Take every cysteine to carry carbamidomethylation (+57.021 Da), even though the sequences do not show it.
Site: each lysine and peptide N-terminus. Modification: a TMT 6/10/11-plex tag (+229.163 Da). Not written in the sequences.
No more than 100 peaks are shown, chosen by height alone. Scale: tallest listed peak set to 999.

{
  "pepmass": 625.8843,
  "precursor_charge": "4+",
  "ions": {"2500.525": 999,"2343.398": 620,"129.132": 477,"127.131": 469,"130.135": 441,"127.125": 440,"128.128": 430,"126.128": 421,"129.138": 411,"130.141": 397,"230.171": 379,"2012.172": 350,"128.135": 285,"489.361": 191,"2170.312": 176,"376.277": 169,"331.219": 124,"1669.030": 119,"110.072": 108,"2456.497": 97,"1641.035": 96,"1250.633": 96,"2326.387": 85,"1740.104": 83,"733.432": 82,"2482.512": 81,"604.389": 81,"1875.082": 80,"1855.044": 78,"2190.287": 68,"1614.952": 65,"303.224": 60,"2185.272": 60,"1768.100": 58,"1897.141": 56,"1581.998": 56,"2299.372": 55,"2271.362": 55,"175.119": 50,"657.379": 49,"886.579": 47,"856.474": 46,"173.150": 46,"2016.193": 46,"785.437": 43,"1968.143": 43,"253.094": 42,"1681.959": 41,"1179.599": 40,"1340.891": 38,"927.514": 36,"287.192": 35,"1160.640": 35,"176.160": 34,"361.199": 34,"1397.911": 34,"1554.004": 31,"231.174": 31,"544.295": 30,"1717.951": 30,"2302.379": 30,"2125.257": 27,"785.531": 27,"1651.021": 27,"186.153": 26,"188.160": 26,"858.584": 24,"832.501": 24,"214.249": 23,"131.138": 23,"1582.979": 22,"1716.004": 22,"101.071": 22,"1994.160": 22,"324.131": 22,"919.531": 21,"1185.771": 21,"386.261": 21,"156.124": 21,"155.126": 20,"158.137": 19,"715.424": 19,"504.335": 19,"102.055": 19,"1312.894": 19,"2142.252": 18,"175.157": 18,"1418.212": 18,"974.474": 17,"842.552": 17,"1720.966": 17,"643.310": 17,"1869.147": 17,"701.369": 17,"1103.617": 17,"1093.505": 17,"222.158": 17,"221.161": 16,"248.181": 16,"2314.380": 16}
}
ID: TPKTPKGPSSVEDIK
Est. probability: 99%
Other contenders: -
Modifications: only the fixed ones
Formula: C101[13C]16H198N22[15N]4O32
Calculated mass: 2499.5084 Da
Mass error: -0.1 ppm
Share of listed intensity explained: 74%
Backbone bonds with an ion: 11 of 14
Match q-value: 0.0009
Protein match: Nucleophosmin (NPM1, P06748)
Position in protein: 234-248
Species: Homo sapiens
Order not shown by the fragments: P2-K3, P5-K6, P8-S9
Marked peaks: {"2500.53": "precursor", "129.13": "reporter", "127.13": "reporter", "130.14": "reporter", "127.13": "reporter", "128.13": "reporter", "126.13": "reporter", "129.14": "reporter", "130.14": "reporter", "230.17": "cleaved tag", "2012.17": "b13", "128.14": "reporter", "489.36": "y2", "2170.31": "y14", "376.28": "y1", "331.22": "b1", "1669.03": "b10", "1641.04": "a10", "1740.10": "a11", "733.43": "y4", "604.39": "y3", "1614.95": "y11", "303.22": "a1", "1768.10": "b11", "1897.14": "b12", "1582.00": "b9", "886.58": "b4", "1340.89": "b6", "1160.64": "y9", "1397.91": "b7", "1554.00": "a9", "231.17": "cleaved tag isotope", "2125.26": "b14", "785.53": "b3", "1651.02": "b10-H2O", "858.58": "a4", "832.50": "y5", "131.14": "reporter", "1716.00": "y12", "1994.16": "b13-H2O", "919.53": "y6", "715.42": "y4-H2O", "102.06": "immonium E", "1312.89": "a6", "1869.15": "a12", "1103.62": "y8"}

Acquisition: The sample was taken from Homo sapiens. Experimental condition: strain: iPSC line with NKX2-1 GFP and SFTPC tdTomato reporters; material: iPSC-derived alveolar epithelial type 2 cells; genotype: doxycycline-inducible KRAS G12D in AAVS1; extract: whole proteome; tmt mix: doxycycline vs vehicle. Proteins were subjected to digestion with trypsin. Instrument: Q Exactive HF-X. Where isotope peaks gave a fragment's charge, it was converted to its singly charged m/z.